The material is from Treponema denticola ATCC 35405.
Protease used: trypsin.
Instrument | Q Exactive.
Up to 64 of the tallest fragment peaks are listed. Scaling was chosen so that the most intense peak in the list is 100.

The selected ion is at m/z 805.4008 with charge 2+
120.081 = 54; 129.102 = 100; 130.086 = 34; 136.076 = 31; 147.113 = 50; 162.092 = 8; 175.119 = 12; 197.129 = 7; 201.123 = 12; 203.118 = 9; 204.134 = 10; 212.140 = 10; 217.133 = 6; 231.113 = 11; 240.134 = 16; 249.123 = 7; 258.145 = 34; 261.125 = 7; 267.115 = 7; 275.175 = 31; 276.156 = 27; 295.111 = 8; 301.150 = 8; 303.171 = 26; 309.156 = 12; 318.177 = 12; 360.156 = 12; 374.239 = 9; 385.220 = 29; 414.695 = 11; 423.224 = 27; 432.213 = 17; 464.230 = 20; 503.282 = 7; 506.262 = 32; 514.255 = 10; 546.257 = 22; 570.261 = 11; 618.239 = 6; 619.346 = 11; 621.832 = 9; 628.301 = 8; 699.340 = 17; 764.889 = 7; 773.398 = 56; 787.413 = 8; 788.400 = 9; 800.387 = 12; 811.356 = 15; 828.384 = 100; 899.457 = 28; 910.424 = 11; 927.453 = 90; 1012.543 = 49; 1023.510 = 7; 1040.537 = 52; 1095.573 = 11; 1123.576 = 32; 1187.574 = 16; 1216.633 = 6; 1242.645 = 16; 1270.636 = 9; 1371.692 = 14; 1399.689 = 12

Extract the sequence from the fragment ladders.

In neutral form, the 2+ precursor at m/z 805.4008 has a mass of 1608.787 Da.

From a start of water plus a proton (19.018), the y ions read from the C-terminal end:
y1 147.113: +128.095 = K
y2 276.156: +129.043 = E
y3 423.224: +147.068 = F
y4 570.261: +147.037 = M(+15.99)
Step from the last y ion to MH+: 1039.53 = residues left unassigned

Take a proton (1.007) as the start and read the b series from the N-terminus:
b(n) 385.220: +384.213 = residues left unassigned
b(n) 628.301: +243.081 = a mass that would fit D + Q, or E + N, or G + W
b(n) 699.340: +71.039 = A
b(n) 828.384: +129.044 = E
b(n) 927.453: +99.069 = V
b(n) 1040.537: +113.084 = L/I
b(n) 1187.574: +147.037 = M(+15.99)
Mass difference, last b ion to MH+ minus H2O: 404.21 = residues left unassigned

That gives {384.213}{243.081}AEVLM[+15.9949]FEK; these steps do not settle the rest. Read L as L or I.

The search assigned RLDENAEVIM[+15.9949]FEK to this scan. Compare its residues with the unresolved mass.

384.213 Da is RLD, whose residues add up to 384.212.
243.081 Da is EN, whose residues add up to 243.086.
Total: 1608.782 Da calculated, 1608.787 Da from the precursor.

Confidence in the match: 0.99
Peak labels:
147.113 y1 +K
276.156 y2 +E
423.224 y3 +F
570.261 y4 +M[+15.9949]
385.220 b3 +RLD
628.301 b5 +EN
699.340 b6 +A
828.384 b7 +E
414.695 b7++
927.453 b8 +V
464.230 b8++
1040.537 b9 +I
1187.574 b10 +M[+15.9949]
129.102 y1-H2O
130.086 y1-NH3
258.145 y2-H2O
506.262 y4-CH4SO
619.346 y5-CH4SO
811.356 b7-NH3
910.424 b8-NH3
1023.510 b9-NH3
1123.576 b10-CH4SO
1270.636 b11-CH4SO
1399.689 b12-CH4SO
800.387 a7
899.457 a8
1012.543 a9
773.398 prec-CH4SO++
261.125 internal IM[+15.9949]
267.115 internal M[+15.9949]F-CO
295.111 internal M[+15.9949]F
120.081 imm(F)